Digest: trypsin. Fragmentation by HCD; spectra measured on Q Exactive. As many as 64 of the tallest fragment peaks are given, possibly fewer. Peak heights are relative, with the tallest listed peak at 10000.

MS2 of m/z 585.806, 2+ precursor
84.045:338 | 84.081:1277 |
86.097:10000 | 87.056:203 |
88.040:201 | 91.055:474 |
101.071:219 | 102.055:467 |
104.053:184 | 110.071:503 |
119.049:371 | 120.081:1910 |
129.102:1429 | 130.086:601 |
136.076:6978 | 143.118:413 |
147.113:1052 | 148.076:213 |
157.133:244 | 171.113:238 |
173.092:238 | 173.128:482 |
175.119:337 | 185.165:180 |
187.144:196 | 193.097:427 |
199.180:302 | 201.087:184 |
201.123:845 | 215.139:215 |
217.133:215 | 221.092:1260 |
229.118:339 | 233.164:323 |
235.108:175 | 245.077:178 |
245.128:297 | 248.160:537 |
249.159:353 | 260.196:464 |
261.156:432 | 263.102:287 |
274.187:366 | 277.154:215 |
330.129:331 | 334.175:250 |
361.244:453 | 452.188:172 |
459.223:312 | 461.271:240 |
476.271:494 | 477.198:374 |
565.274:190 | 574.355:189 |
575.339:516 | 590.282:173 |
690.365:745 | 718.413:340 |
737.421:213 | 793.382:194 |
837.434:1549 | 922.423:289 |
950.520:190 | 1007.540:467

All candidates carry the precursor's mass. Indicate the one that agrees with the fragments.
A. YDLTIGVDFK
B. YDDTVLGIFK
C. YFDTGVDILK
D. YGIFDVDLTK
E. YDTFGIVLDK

Answer: D (YGIFDVDLTK). The b and y ions that match come to 2 for A, 2 for B, 3 for C, 11 for D and 2 for E.

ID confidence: 99%
Annotation:
ion	m/z
y1	147.113
y2	248.160
y3	361.244
y4	476.271
y5	575.339
y6	690.365
y7	837.434
y8	950.520
y9	1007.540
b2	221.092
b3	334.175
y1-H2O	129.102
y1-NH3	130.086
a2	193.097
int. GI-CO	143.118
int. GI	171.113
int. LT-CO	187.144
int. DL-CO	201.123
int. LT	215.139
int. DL	229.118
int. FD-CO	235.108
int. FD	263.102
int. DVD	330.129
int. FDVD	477.198
imm(K-NH3)	84.081
imm(L/I)	86.097
imm(D)	88.040
imm(F)	120.081
imm(Y)	136.076